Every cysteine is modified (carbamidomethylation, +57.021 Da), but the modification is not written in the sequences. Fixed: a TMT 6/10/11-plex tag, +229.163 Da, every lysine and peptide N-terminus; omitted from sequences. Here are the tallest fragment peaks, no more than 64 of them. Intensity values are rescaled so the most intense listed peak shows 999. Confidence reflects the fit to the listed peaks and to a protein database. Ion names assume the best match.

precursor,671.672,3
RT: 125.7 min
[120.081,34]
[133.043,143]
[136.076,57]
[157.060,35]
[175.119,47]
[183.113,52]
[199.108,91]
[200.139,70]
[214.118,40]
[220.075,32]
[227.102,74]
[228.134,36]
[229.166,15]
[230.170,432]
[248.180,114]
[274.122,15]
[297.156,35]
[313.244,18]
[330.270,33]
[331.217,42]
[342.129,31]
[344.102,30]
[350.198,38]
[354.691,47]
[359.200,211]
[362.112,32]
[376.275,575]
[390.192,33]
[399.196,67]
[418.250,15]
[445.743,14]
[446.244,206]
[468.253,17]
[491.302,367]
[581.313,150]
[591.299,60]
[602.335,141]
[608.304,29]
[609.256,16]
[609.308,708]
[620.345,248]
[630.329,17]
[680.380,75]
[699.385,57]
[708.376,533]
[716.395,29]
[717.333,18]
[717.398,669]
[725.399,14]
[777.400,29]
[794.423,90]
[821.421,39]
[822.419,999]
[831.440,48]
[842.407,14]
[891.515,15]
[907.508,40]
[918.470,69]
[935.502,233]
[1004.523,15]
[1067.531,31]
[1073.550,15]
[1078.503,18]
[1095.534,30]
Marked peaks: 133.043 is Imm-C(cam), 136.076 is Imm-Y, 199.108 is int(PE-CO), 200.139 is int(NL-CO), 214.118 is int(VN), 227.102 is int(PE), 228.134 is int(NL), 230.170 is cleaved tag, 274.122 is int(LC), 331.217 is a1, 342.129 is int(PED), 344.102 is int(CSN-H2O), 350.198 is y4-H2O^2+, 359.200 is y4^2+, 362.112 is int(CSN), 376.275 is y1, 418.250 is a2, 446.244 is b2, 491.302 is y2, 581.313 is a3, 591.299 is b3-H2O, 602.335 is y3-H2O, 609.308 is b3, 620.345 is y3, 680.380 is a4, 699.385 is y4-H2O, 708.376 is b4, 717.398 is y4, 794.423 is a5, 822.419 is b5, 831.440 is y5, 907.508 is a6, 918.470 is y6, 935.502 is b6, 1067.531 is a7, 1078.503 is y7, 1095.534 is b7
Best hit: ESYVNLCSNPEDK
Confidence: 99%
Alternatives: none
Modified residues: only the fixed ones | Chemical formula: C80[13C]8H139N19[15N]2O30S | Calculated monoisotopic mass: 2011.9927 Da | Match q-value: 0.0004 | Source protein: Cullin-5 (CUL5, Q93034) | Protein positions: 182-194 | Observed mass: 2011.994 Da

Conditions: The sample was taken from Homo sapiens. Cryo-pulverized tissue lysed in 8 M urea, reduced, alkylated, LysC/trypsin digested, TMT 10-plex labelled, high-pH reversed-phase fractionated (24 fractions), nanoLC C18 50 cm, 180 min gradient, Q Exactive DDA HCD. The protease used was trypsin. The spectra come from Q Exactive, and fragmentation was by HCD.